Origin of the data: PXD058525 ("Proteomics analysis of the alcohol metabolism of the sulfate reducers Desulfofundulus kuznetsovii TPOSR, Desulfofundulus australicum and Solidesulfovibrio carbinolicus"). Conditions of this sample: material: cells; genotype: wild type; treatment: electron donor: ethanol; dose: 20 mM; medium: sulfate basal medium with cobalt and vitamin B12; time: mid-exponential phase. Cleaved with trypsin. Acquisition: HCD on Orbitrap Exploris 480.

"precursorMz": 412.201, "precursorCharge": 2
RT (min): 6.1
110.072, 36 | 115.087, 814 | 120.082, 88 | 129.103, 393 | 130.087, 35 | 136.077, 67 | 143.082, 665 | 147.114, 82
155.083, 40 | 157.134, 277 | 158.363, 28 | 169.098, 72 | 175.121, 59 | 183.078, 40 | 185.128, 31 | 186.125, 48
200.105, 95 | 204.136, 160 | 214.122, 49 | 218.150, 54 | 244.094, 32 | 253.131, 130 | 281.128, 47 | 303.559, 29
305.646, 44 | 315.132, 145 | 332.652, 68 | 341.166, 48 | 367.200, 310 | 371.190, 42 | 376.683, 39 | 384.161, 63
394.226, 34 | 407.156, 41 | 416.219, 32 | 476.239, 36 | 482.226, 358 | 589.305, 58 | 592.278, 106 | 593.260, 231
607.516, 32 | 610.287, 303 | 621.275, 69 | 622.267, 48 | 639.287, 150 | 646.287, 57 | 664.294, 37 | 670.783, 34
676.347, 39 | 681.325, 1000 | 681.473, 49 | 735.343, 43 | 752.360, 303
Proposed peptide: AAAQDYGK (prob. 90%)
Calculated monoisotopic mass: 822.3872 Da
Bond coverage: 7 of 7
Source protein: Universal stress protein (C3Y92_02010, A0A4P6HG37)
Residues: 62-69
Observed mass: 822.387 Da
Assigned peaks: 115.087 = a(2) | 129.103 = y(1)-H2O | 130.087 = y(1)-NH3 | 136.077 = immonium Y | 143.082 = b(2) | 147.114 = y(1) | 186.125 = a(3) | 200.105 = internal-AQ | 204.136 = y(2) | 214.122 = b(3) | 244.094 = internal-QD | 305.646 = y(5)++ | 315.132 = internal-AQD | 332.652 = y(6)-NH3++ | 341.166 = y(6)++ | 367.200 = y(3) | 376.683 = y(7)++ | 407.156 = internal-QDY | 482.226 = y(4) | 592.278 = y(5)-H2O | 593.260 = y(5)-NH3 | 610.287 = y(5) | 664.294 = y(6)-NH3 | 681.325 = y(6) | 735.343 = y(7)-NH3 | 752.360 = y(7)